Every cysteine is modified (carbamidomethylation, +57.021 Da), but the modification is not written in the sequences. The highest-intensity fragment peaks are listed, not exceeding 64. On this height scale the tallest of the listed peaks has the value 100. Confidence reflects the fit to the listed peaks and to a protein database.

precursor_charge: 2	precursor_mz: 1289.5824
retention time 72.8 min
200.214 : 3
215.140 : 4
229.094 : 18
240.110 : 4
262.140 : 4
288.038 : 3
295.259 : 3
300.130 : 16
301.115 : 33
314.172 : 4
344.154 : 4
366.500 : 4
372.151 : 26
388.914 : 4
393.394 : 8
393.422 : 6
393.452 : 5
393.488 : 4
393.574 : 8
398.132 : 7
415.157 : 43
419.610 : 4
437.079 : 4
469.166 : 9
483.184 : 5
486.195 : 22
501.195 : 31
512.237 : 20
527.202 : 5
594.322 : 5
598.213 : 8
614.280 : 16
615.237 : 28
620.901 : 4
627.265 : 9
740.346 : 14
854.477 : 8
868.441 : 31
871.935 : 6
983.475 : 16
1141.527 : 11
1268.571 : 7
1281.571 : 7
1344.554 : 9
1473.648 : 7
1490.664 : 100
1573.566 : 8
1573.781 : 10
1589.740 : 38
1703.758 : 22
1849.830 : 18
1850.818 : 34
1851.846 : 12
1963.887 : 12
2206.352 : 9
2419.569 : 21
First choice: [+43.0058]-AGGADAELFNVSDFSADKLDSYDK
Certainty: fairly high, 85%
Mods: carbamylation on the N-terminus | Elemental formula: C111H164N28O43 | Error: -0.2 ppm | Share of listed intensity explained: 53% | Cleavages seen: 14 of 23 | Residues the ladder does not order: A1-G3, L8-N10, S12-F14, S15-A16, S21-Y22, D23-K24
Ion assignments: 229.094 b3; 262.140 y2; 300.130 b4; 301.115 GGAD internal; 314.172 AEL internal; 415.157 b5; 486.195 b6; 512.237 y4; 615.237 b7; 627.265 y5; 740.346 y6; 868.441 y7; 983.475 y8; 1141.527 y10; 1473.648 y13-NH3; 1490.664 y13; 1589.740 y14

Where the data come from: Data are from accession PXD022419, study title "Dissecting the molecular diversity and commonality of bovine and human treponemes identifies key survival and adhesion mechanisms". Conditions of this sample: organism: Treponema phagedenis; material: cell pellet. Peptides were generated by digestion with trypsin. Mass spectrometer used: Q Exactive.